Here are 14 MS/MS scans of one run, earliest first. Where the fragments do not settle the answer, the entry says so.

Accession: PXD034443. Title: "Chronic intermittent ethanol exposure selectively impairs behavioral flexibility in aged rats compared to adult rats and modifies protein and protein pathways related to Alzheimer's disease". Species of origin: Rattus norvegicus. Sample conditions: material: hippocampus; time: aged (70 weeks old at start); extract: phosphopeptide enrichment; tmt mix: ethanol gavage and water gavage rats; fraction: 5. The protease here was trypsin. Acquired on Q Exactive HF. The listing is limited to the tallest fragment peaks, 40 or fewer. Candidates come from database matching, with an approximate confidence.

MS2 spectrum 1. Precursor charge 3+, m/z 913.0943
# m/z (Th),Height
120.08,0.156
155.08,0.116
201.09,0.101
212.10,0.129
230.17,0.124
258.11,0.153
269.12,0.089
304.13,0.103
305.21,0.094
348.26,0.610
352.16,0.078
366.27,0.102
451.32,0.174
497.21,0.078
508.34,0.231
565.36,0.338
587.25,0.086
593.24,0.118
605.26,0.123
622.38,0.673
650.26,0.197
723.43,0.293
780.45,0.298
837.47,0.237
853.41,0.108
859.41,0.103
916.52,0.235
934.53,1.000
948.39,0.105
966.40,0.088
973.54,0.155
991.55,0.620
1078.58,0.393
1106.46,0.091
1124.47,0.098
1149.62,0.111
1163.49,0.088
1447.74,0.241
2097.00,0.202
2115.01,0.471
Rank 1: TSSFAEPGGGGGGGGGGPGGSASGPGGTGGGK(tmtpro), probability 0.90
Cleavages seen: 13 of 31
Order not fixed by the main ion series: T1-E6, P7-G17, P18-S21
Annotation: 451.32 y1, 508.34 y2, 565.36 y3, 622.38 y4, 723.43 y5, 780.45 y6, 837.47 y7, 934.53 y8, 991.55 y9, 1078.58 y10, 1149.62 y11, 1447.74 y15, 2115.01 y26, 916.52 y8-H2O, 973.54 y9-H2O, 2097.00 y26-H2O, 258.11 b3-H2O, 605.26 b6-H2O, 155.08 PG internal, 201.09 AE internal, 212.10 PGG internal, 269.12 PGGG internal, 120.08 immonium F, 305.21 whole tag

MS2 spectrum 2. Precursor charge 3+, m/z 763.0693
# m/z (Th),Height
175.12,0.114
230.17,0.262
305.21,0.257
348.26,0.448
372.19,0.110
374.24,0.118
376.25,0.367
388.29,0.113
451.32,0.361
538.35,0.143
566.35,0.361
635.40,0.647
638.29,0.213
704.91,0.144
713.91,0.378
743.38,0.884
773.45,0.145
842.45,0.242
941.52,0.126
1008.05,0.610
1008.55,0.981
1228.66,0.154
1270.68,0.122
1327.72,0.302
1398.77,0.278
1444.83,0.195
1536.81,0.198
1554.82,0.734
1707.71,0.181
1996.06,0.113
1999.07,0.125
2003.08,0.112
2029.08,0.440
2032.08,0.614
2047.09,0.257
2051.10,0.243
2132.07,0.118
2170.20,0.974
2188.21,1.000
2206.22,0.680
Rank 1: (tmtpro)-AAAERPGEAAVASS(ph)PSK(tmtpro), probability 0.75; else (tmtpro)-AAAERPGEAAVAS(ph)SPSK(tmtpro), probability 0.15
These differ only in where the modification sits.
Annotation (top candidate): 451.32 y1, 538.35 y2, 635.40 y3, 376.25 b1, 1228.66 b10, 1327.72 b11, 1398.77 b12, 1554.82 b14-H3PO4, 348.26 a1, 305.21 whole tag

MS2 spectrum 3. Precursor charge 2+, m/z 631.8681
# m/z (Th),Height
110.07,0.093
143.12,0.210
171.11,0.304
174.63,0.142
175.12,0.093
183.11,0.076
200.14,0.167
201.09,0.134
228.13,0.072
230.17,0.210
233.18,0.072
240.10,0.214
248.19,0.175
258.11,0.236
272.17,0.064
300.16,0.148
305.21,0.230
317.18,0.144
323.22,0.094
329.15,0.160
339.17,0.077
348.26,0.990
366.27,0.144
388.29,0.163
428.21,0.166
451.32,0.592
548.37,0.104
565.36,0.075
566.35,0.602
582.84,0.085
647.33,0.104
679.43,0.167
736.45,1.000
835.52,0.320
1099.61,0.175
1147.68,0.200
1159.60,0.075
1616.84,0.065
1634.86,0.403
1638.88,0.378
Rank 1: VAEQVGIDK(tmtpro), probability 0.99
Cleavages seen: 7 of 8
Order not fixed by the main ion series: V1-A2
Annotation: 451.32 y1, 566.35 y2, 679.43 y3, 736.45 y4, 835.52 y5, 171.11 b2, 300.16 b3, 428.21 b4, 143.12 a2, 329.15 AEQ internal, 305.21 whole tag

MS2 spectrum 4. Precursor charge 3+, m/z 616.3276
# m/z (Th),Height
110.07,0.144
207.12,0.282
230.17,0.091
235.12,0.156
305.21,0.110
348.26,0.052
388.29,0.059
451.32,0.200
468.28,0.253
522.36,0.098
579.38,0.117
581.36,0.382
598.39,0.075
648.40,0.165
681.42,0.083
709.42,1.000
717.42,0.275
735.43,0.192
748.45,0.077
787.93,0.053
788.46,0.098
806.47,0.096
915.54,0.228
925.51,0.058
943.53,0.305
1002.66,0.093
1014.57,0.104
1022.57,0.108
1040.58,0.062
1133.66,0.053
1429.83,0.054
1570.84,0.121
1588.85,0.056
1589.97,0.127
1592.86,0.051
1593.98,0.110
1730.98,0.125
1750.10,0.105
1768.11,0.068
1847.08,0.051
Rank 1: (tmtpro)-YLQPHASS(ph)GAK(tmtpro), probability 0.90; else (tmtpro)-YLQPHAS(ph)SGAK(tmtpro), probability 0.10
These differ only in where the modification sits.
Cleavages seen: 9 of 10
Order not fixed by the main ion series: S7-S8
Annotation (top candidate): 451.32 y1, 522.36 y2, 579.38 y3, 468.28 b1, 581.36 b2, 709.42 b3, 806.47 b4, 943.53 b5, 1014.57 b6, 648.40 y4-H3PO4, 735.43 y5-H3PO4, 1040.58 y8-H3PO4, 788.46 b4-H2O, 681.42 a3, 915.54 a5, 207.12 PH-CO internal, 235.12 PH internal, 110.07 immonium H, 305.21 whole tag

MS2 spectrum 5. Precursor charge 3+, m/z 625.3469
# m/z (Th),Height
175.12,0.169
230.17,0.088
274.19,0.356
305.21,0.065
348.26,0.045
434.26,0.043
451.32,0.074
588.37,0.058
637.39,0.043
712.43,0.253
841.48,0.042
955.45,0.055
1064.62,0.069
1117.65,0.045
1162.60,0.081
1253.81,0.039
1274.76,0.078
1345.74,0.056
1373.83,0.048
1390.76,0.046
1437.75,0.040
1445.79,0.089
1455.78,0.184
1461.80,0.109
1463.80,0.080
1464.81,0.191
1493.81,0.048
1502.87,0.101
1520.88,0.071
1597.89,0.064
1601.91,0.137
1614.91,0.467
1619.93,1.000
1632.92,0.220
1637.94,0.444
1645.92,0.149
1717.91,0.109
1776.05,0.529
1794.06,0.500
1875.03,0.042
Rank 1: (tmtpro)-ES(ph)K(tmtpro)EPIVEVR, probability 0.99
Cleavages seen: 6 of 9
Order not fixed by the main ion series: P5-E8
Annotation: 175.12 y1, 274.19 y2, 712.43 y6, 841.48 y7, 637.39 y8^2, 434.26 b1, 1162.60 b4, 1064.62 b4-H3PO4, 1274.76 b6-H3PO4, 1373.83 b7-H3PO4, 1502.87 b8-H3PO4, 305.21 whole tag

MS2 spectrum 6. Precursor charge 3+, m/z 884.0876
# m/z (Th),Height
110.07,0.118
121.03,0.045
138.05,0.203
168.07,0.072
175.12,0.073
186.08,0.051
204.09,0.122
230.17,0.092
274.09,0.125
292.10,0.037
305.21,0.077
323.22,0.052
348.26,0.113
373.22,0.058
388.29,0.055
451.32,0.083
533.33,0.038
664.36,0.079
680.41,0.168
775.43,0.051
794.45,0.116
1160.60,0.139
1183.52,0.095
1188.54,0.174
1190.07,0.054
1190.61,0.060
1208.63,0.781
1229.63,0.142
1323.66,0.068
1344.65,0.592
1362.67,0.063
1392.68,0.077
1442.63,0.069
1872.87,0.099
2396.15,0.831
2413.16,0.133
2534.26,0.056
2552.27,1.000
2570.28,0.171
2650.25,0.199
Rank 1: (tmtpro)-VEMPRQN(deam)S(ph)DPTSENPPLPTR, probability 0.80; else (tmtpro)-VEMPRQ(deam)NS(ph)DPTSENPPLPTR, probability 0.10
Annotation (top candidate): 175.12 y1, 373.22 y3, 680.41 y6, 794.45 y7, 1208.63 y11, 1323.66 y12, 533.33 b2, 664.36 b3, 1160.60 b7, 1442.63 b9, 1190.61 y11-H2O, 1392.68 y13-H3PO4, 1229.63 b8-H3PO4, 1344.65 b9-H3PO4, 1872.87 b14-H3PO4, 2650.25 p, 305.21 whole tag

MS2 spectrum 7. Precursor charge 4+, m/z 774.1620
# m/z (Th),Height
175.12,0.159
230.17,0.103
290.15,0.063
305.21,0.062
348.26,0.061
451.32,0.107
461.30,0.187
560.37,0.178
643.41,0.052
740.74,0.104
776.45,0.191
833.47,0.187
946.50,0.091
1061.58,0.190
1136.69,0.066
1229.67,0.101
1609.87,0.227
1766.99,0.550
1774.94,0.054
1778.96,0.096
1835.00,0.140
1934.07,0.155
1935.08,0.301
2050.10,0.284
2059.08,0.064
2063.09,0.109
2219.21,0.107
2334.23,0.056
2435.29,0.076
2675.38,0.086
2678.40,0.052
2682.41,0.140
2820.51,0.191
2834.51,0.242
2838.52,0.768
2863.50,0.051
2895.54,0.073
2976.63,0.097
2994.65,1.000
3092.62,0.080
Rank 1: (tmtpro)-GVVTN(deam)GLDVS(ph)PAEEK(tmtpro)K(tmtpro)GEDR, probability 0.90
Cleavages seen: 8 of 19
Order not fixed by the main ion series: G1-V2, T4-N5, L7-D8, V9-S10, P11-E18
Annotation: 175.12 y1, 290.15 y2, 1766.99 y10, 461.30 b2, 560.37 b3, 776.45 b5, 833.47 b6, 1061.58 b8, 1935.08 y12-H3PO4, 2050.10 y13-H3PO4, 643.41 b4-H2O, 1229.67 b10-H3PO4, 305.21 whole tag

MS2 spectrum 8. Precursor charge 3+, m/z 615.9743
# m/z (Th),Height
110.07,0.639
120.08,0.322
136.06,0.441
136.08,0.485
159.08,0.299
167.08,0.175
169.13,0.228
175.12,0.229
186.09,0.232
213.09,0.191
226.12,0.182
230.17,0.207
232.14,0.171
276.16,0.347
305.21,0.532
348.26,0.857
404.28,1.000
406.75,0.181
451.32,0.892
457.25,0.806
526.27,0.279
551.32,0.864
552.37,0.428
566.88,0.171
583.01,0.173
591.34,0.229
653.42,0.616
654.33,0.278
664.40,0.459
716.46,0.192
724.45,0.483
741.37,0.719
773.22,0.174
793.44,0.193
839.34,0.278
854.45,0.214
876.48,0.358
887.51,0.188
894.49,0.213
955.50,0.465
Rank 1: (tmtpro)-VM(ox)LETLSQS(ph)PQGR, probability 0.98
Cleavages seen: 9 of 12
Order not fixed by the main ion series: S7-S9, P10-Q11
Annotation: 175.12 y1, 232.14 y2, 457.25 y4, 839.34 y7, 404.28 b1, 551.32 b2, 664.40 b3, 793.44 b4, 894.49 b5, 526.27 y5-H3PO4, 654.33 y6-H3PO4, 741.37 y7-H3PO4, 854.45 y8-H3PO4, 955.50 y9-H3PO4, 876.48 b5-H2O, 186.09 QG internal, 226.12 PQ internal, 305.21 whole tag

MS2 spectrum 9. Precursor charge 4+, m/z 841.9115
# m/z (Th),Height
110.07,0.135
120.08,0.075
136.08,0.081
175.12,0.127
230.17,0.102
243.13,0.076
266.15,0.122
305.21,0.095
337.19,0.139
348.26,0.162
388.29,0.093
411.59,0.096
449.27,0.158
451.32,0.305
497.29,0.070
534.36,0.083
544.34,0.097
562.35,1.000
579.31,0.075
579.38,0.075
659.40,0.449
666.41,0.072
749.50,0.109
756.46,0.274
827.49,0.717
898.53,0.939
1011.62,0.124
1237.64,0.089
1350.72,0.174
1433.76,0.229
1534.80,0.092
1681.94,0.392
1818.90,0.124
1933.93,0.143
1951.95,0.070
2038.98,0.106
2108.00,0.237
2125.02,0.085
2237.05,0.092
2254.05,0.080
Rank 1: (tmtpro)-GSLPPAALESSDSTNTT(ph)IEDEDAK(tmtpro)AR via the M+1 peak, probability 0.75; else (tmtpro)-GSLPPAALESSDSTNT(ph)TIEDEDAK(tmtpro)AR via the M+1 peak, probability 0.05; else none of these, probability 0.20
These differ only in where the modification sits.
Annotation (top candidate): 175.12 y1, 749.50 y4, 497.29 y6^2, 1237.64 y8, 1350.72 y9, 449.27 b2, 562.35 b3, 659.40 b4, 756.46 b5, 827.49 b6, 898.53 b7, 1011.62 b8, 1433.76 y10-H3PO4, 1534.80 y11-H3PO4, 1951.95 y15-H3PO4, 2038.98 y16-H3PO4, 544.34 b3-H2O, 534.36 a3, 243.13 LE internal, 266.15 PPA internal, 337.19 PPAA internal, 579.31 PPAALE internal, 305.21 whole tag

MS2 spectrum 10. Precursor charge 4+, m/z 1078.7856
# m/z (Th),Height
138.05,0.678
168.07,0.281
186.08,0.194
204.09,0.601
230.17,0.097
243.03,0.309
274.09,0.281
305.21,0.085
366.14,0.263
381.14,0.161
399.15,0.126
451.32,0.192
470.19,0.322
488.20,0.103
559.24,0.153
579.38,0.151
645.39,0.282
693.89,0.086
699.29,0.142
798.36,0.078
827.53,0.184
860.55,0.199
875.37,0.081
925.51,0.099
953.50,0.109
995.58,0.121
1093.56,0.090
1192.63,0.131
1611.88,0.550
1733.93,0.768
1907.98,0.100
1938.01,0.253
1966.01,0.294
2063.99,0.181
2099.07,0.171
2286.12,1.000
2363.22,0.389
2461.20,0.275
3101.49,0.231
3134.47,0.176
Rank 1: (tmtpro)-TVGT(ph)PIASVPGSTN(deam)TGTVPGPEK(tmtpro)DSDSMETEEK(tmtpro), probability 0.45; else (tmtpro)-TVGT(ph)PIASVPGSTNTGTVPGPEK(tmtpro)DSDSMETEEK(tmtpro) via the M+1 peak, probability 0.15; else none of these, probability 0.40
The 1 Da shift has two readings: isotope or deamidation.
Annotation (top candidate): 451.32 y1, 953.50 b6, 645.39 b4-H3PO4, 1093.56 b8-H2O, 1192.63 b9-H2O, 925.51 a6, 305.21 whole tag

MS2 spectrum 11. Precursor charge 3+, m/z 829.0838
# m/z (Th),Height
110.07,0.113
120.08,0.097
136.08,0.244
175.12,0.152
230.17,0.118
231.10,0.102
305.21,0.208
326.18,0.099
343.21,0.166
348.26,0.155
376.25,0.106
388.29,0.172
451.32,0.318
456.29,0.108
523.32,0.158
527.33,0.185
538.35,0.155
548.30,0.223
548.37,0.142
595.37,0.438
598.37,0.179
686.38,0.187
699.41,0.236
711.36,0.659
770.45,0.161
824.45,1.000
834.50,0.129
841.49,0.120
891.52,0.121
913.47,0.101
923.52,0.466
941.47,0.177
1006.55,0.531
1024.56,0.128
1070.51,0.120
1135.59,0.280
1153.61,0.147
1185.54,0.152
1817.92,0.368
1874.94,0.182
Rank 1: (tmtpro)-GADYLVTEVEN(deam)GGS(ph)LGSK(tmtpro), probability 0.80; else (tmtpro)-GADYLVTEVENGGS(ph)LGSK(tmtpro) via the M+1 peak, probability 0.10
The 1 Da shift has two readings: isotope or deamidation.
Annotation (top candidate): 451.32 y1, 538.35 y2, 595.37 y3, 548.30 b3, 711.36 b4, 824.45 b5, 923.52 b6, 1024.56 b7, 1153.61 b8, 834.50 y6-H3PO4, 891.52 y7-H3PO4, 1006.55 b7-H2O, 1135.59 b8-H2O, 231.10 TE internal, 136.08 immonium Y, 305.21 whole tag

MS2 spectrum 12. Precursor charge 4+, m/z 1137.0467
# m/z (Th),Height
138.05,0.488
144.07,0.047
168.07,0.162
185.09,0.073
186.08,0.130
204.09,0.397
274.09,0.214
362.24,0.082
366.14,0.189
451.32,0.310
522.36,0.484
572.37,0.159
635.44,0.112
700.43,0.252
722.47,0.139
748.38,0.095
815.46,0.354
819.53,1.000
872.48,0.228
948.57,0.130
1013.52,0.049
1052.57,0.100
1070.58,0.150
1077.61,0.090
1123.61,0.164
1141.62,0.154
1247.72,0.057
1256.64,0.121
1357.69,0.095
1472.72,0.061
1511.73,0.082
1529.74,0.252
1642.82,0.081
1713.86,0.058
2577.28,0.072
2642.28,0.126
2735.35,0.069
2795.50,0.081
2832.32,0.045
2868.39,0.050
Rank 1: (tmtpro)-GPLQDGPTADTN(deam)GLASAAT(ph)SSAERSPGASMNGLEEPSIAK(tmtpro), probability 0.90
Cleavages seen: 21 of 39
Order not fixed by the main ion series: P2-L3, P7-T8, S16-N31, G32-L33
Annotation: 451.32 y1, 522.36 y2, 635.44 y3, 722.47 y4, 819.53 y5, 948.57 y6, 1077.61 y7, 1247.72 y9, 2832.32 y25, 362.24 b1, 572.37 b3, 700.43 b4, 815.46 b5, 872.48 b6, 1070.58 b8, 1141.62 b9, 1256.64 b10, 1357.69 b11, 1472.72 b12, 1529.74 b13, 1642.82 b14, 1713.86 b15, 1052.57 b8-H2O, 1123.61 b9-H2O, 1511.73 b13-H2O, 2868.39 b28-H3PO4, 185.09 SP internal

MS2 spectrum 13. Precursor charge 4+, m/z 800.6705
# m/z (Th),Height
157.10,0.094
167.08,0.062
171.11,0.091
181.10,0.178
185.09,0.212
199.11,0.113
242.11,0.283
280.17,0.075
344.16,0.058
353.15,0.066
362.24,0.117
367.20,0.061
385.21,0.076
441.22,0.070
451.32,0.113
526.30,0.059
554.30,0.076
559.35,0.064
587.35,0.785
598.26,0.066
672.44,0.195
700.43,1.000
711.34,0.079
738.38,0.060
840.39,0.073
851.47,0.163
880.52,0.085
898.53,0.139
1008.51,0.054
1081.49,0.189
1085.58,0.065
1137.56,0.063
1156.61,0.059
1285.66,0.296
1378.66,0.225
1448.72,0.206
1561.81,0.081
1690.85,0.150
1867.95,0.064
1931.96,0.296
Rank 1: (tmtpro)-GPQLPTVSPSPPVM(ox)IPTVPHAEYIEGS(-h2o)P, probability 0.30; else none of these, probability 0.70
Annotation: 185.09 y2, 242.11 y3, 1081.49 y10, 1378.66 y13, 1931.96 y18, 362.24 b1, 587.35 b3, 700.43 b4, 898.53 b6, 167.08 y2-H2O, 353.15 y4-H2O, 1867.95 y18-CH4SO, 880.52 b6-H2O, 559.35 a3, 672.44 a4, 171.11 PT-CO internal, 181.10 PT-H2O internal, 199.11 PT internal, 344.16 PVM(ox) internal, 385.21 PTVS internal, 441.22 PPVM(ox) internal, 554.30 PPVM(ox)I internal, 598.26 PHAEY internal, 711.34 PHAEYI internal

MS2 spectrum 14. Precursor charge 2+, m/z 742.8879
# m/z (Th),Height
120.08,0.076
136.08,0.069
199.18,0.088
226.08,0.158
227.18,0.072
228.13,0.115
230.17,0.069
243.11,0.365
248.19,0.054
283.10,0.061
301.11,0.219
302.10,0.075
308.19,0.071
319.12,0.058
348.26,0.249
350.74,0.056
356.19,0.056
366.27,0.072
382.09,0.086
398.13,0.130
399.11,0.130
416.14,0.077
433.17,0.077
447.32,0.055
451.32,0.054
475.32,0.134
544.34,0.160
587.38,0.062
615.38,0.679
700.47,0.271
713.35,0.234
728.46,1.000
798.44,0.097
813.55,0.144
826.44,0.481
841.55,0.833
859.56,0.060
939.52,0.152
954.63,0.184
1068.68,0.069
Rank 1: (tmtpro)-GIS(ph)ALLLNQGD, probability 0.99
Cleavages seen: 6 of 10
Order not fixed by the main ion series: G1-I2, S3-A4, Q9-D11
Annotation: 319.12 y3, 433.17 y4, 475.32 b2, 713.35 b4, 826.44 b5, 939.52 b6, 301.11 y3-H2O, 302.10 y3-NH3, 416.14 y4-NH3, 544.34 b3-H3PO4, 615.38 b4-H3PO4, 728.46 b5-H3PO4, 841.55 b6-H3PO4, 954.63 b7-H3PO4, 1068.68 b8-H3PO4, 447.32 a2, 798.44 a5, 199.18 LL-CO internal, 227.18 LL internal, 228.13 LN internal, 243.11 NQ internal, 356.19 LNQ internal